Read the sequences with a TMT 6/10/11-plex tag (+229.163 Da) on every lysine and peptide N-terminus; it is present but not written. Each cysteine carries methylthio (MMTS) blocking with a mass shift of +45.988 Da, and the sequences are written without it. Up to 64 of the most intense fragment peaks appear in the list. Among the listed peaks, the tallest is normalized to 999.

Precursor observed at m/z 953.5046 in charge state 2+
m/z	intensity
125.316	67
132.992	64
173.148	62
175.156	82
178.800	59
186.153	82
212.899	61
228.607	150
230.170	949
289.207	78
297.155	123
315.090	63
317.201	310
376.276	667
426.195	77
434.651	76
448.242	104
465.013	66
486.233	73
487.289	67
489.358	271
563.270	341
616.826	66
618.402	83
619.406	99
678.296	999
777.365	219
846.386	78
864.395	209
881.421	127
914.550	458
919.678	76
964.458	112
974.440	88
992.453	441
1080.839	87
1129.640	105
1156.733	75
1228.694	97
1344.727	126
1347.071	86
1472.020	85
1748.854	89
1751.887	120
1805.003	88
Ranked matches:
#1 SMDDVSQPAQELK (near certain)
PTMs: only the fixed ones
Elemental formula: C75[13C]8H138N18[15N]2O28S
Calculated monoisotopic mass: 1904.9919 Da
Cleavages seen: 10 of 12
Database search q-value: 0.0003
Neutral mass: 1904.995 Da
Peaks accounted for: 376.276 [y1], 489.358 [y2], 618.402 [y3], 914.550 [y6], 1129.640 [y8], 317.201 [b1], 448.242 [b2], 563.270 [b3], 678.296 [b4], 777.365 [b5], 864.395 [b6], 992.453 [b7], 846.386 [b6-H2O], 974.440 [b7-H2O], 289.207 [a1], 964.458 [a7], 297.155 [QPA internal], 426.195 [PAQE internal], 230.170 [tag ion]

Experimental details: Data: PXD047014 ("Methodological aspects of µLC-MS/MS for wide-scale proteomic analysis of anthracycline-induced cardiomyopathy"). The analysed material came from Oryctolagus cuniculus. Experimental condition: strain: New Zealand White; material: left ventricular myocardium; tmt channels: daunorubicin-treated and saline control, 3 animals each. Peptides were generated by digestion with trypsin. MS instrument: Q Exactive | fragmentation: HCD.